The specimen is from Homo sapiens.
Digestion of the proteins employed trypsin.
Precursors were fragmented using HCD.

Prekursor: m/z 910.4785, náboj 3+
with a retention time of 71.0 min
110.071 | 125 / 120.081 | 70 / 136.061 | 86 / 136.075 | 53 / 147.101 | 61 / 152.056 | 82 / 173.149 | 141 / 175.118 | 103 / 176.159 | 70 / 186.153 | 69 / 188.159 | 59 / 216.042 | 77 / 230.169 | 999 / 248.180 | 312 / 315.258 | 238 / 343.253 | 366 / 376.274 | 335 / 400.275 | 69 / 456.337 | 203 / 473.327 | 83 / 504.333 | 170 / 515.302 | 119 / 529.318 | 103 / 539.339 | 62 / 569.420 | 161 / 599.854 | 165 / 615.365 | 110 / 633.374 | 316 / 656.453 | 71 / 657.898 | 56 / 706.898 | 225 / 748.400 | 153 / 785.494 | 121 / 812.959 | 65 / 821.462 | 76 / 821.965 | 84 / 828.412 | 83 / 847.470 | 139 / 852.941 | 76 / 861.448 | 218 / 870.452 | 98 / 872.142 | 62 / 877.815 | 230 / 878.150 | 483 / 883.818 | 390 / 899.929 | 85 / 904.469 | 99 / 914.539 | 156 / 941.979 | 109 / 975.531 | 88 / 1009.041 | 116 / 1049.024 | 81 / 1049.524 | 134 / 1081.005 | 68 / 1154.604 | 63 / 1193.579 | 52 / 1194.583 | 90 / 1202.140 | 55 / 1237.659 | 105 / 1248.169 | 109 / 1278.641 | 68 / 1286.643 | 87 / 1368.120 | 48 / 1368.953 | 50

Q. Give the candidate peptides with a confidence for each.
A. [TMT6plex]-LLLSEEQRVDY[Phospho]VQVDEQK[TMT6plex]
Confidence: 99%

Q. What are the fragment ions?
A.
- imm. Y, 136.075
- imm. Y(ph), 216.042
- intact tag, 230.169
- a1, 315.258
- b1, 343.253
- y1, 376.274
- b2, 456.337
- y2, 504.333
- b3, 569.420
- b8++, 599.854
- y3-H2O, 615.365
- y3, 633.374
- b4, 656.453
- b10++, 706.898
- y4, 748.400
- b5, 785.494
- b11++, 828.412
- y5, 847.470
- precursor-H3PO4+++, 877.815
- precursor-H3PO4+++ isotope, 878.150
- y12-NH3++, 899.929
- precursor-H2O+++, 904.469
- b6, 914.539
- b13++, 941.979
- y6, 975.531
- b15++, 1049.024
- b15++ isotope, 1049.524
- y15++, 1081.005

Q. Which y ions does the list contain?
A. y1, y2, y3, y4, y5, y6 and y15.

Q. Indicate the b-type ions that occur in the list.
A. b1, b2, b3, b4, b5, b6, b8, b10, b11, b13 and b15.

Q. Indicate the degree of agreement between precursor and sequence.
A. The calculated m/z comes out at 910.4770, for an error of +1.7 ppm.

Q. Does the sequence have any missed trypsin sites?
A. After R8; 1 in total.